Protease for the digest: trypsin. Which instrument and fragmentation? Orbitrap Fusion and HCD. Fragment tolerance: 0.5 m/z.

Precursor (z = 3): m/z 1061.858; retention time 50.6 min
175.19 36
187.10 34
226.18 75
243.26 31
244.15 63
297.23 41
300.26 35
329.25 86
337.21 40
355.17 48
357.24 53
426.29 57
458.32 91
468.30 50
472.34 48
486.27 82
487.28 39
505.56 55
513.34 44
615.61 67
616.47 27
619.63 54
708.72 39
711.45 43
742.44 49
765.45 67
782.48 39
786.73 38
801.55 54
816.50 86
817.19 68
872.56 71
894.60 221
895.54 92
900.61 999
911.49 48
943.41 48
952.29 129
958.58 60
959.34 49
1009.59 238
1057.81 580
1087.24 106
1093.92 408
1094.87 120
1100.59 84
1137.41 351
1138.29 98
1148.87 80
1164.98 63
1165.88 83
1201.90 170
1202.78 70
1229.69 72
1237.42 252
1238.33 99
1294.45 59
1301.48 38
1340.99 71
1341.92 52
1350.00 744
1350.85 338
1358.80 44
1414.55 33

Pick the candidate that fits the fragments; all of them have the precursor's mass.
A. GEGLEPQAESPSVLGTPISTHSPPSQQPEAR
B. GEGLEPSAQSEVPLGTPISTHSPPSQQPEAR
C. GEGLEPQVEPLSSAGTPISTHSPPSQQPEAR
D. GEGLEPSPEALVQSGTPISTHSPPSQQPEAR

Choice A, GEGLEPQAESPSVLGTPISTHSPPSQQPEAR.

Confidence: firm, 99%
Assigned peaks: y26^3+ (900.61) | y26^2+ (1350.00) | y21^2+ (1093.92) | y22^2+ (1137.41) | y24^2+ (1237.42) | y9 (1009.59) | y23^2+ (1201.90) | y18^2+ (952.29) | a5 (458.32) | y15^2+ or b17-H2O^2+ (816.50) | a4 (329.25) | b5 (486.27) | b3-H2O (226.18) | b3 (244.15) | b5-H2O (468.30) | b9 (911.49) | y4 (472.34) | b8 (782.48) | y25^2+ (1301.48) | y1 (175.19) | b2 (187.10)